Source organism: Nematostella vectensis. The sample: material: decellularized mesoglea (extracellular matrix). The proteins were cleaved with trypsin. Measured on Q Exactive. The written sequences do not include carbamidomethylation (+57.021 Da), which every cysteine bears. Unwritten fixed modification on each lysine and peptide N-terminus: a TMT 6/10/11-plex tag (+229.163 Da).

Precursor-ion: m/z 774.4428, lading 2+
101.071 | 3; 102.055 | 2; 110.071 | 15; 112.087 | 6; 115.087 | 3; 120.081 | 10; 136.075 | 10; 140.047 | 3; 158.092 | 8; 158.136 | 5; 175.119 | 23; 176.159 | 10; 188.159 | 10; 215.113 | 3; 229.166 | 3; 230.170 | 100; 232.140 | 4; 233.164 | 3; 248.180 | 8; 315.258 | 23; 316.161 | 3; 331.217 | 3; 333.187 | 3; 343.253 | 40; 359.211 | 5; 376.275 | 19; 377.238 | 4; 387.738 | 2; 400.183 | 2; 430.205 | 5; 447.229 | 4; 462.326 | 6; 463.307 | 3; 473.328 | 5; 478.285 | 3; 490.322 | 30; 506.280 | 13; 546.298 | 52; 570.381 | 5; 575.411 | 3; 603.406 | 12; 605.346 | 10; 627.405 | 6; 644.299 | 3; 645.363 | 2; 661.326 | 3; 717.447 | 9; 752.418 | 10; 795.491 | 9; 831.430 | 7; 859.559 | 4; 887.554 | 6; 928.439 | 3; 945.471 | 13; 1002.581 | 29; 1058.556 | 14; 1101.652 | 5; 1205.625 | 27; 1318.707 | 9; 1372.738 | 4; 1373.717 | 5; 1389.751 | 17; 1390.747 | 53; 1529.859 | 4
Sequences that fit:
1. LFINGIDVNTGR, secure, 99%
Chemical formula: C66[13C]4H115N18[15N]O20
Calculated monoisotopic mass: 1546.8670 Da
Intensity explained: 63%
Bond coverage: 10 of 11
Protein: Uncharacterized protein (NEMVEDRAFT_v1g238238, A7RH65)
Residues: 95-106
Precursor neutral mass: 1546.871 Da
Peak annotations: {"175.119": "y(1)+", "232.140": "y(2)+", "333.187": "y(3)+", "447.229": "y(4)+", "546.298": "y(5)+", "661.326": "y(6)+", "831.430": "y(8)+", "945.471": "y(9)+", "1058.556": "y(10)+", "1205.625": "y(11)+", "343.253": "b(1)+", "490.322": "b(2)+", "603.406": "b(3)+", "717.447": "b(4)+", "887.554": "b(6)+", "1002.581": "b(7)+", "1101.652": "b(8)+", "158.092": "y(1)-NH3+", "215.113": "y(2)-NH3+", "316.161": "y(3)-NH3+", "430.205": "y(4)-NH3+", "644.299": "y(6)-NH3+", "928.439": "y(9)-NH3+", "315.258": "a(1)+", "462.326": "a(2)+", "575.411": "a(3)+", "859.559": "a(6)+", "400.183": "internal NGID", "112.087": "immonium R-NH3", "120.081": "immonium F", "230.170": "intact tag"}